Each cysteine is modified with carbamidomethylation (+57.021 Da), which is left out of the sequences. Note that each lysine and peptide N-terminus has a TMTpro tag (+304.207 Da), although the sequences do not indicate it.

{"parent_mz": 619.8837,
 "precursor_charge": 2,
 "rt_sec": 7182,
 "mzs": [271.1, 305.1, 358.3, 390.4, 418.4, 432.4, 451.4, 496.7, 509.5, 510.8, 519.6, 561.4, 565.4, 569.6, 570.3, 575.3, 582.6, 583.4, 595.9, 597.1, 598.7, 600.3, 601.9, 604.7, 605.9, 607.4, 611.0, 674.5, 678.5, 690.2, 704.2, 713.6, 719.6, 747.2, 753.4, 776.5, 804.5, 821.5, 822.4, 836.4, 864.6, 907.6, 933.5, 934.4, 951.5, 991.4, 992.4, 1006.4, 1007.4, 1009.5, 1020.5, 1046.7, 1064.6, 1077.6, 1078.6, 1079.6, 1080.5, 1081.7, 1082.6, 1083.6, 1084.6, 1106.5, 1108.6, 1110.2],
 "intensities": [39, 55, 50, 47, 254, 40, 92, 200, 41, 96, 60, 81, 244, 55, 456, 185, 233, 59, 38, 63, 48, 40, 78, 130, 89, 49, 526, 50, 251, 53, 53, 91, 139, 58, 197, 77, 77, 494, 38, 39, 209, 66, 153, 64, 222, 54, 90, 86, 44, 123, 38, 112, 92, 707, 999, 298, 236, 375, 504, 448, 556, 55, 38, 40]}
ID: IFLWSLR - 95%
Formula: C55[13C]7H96N12[15N]2O12
Calculated mass: 1237.7508 Da
Matched intensity: 28%
Bond coverage: 6 of 6
Observed mass: 1237.753 Da
Assignments: 358.3 [y3-NH3+]; 390.4 [a1+]; 418.4 [b1+]; 561.4 [y4+]; 565.4 [b2+]; 611.0 [precursor-H2O++]; 674.5 [y5+]; 678.5 [b3+]; 804.5 [y6-NH3+]; 821.5 [y6+]; 822.4 [y6+ isotope]; 864.6 [b4+]; 933.5 [b5-H2O+]; 934.4 [b5-H2O+ isotope]; 951.5 [b5+]; 1046.7 [b6-H2O+]; 1064.6 [b6+]

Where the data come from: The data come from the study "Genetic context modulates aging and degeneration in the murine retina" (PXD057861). In terms of species, the sample is from Mus musculus. Sample details: material: retina; mixed conditions: nine mouse strains at 4, 12 and 18 months, both sexes, plus pooled carrier channel. Digestion of the proteins employed trypsin. Acquisition: CID on Orbitrap Eclipse. The fragment scans are low resolution (about ±0.5 m/z).